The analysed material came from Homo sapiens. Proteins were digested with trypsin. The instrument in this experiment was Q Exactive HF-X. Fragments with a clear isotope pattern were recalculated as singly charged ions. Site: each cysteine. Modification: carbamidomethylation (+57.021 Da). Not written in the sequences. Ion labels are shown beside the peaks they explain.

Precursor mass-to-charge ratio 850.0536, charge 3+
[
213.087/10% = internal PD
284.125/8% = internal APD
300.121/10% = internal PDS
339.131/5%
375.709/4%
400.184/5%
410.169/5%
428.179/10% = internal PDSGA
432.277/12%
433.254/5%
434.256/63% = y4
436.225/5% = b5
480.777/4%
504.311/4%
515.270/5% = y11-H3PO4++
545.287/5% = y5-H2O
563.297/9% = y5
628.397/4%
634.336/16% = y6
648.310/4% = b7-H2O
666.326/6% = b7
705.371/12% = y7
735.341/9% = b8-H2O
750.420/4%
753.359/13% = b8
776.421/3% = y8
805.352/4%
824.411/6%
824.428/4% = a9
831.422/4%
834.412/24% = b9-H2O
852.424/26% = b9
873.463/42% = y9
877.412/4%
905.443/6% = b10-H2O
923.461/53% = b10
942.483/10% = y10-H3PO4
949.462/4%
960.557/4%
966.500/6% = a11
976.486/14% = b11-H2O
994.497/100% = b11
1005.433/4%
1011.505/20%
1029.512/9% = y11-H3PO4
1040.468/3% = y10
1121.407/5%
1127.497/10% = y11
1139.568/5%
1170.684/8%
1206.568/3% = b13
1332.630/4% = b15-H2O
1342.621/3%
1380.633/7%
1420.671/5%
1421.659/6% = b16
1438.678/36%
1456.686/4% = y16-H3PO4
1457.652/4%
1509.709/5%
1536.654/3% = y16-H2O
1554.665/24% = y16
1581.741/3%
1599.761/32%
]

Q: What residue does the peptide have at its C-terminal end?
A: It is lysine (K).

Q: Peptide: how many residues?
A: Its length is 27 residues.

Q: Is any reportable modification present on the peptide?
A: Yes, the peptide has phosphorylation on S18 and a SILAC label on K27.

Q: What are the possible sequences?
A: GGAHLTESVAAPDSGASS[Phospho]PAAAEPGEK[Label:2H(4)]
Probability: 98%